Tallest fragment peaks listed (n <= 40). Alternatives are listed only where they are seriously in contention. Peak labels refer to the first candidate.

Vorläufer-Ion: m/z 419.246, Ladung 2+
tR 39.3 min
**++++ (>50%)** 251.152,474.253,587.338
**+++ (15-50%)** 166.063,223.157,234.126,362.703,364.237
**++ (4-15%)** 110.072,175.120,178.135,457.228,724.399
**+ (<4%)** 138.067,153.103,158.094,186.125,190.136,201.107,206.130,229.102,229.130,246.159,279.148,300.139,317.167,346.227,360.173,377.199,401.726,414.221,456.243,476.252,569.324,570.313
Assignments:
y_4	474.25
b_2	251.15
y_5	587.34
b_3	364.24
a_2	223.16
y_6^2	362.70
H immonium	110.07
y_1	175.12
y_4-NH3	457.23
y_6	724.40
y_5-NH3	570.31
PM internal	229.10
b_3-H2O	346.23
PMA internal	300.14
PM-CO internal	201.11
y_4-H2O	456.24
y_2-NH3	229.13
y_3	377.20
y_3-NH3	360.17
y_2	246.16
y_1-NH3	158.09
Suggested sequence: LHLPMAR
Confidence: confident
Next best: none
Molecular formula: C37H64N12O8S; Explained intensity: 87%; Bonds covered: 6 of 6; Neutral mass: 836.477 Da

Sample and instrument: Taxon: Homo sapiens. Fragmentation = HCD.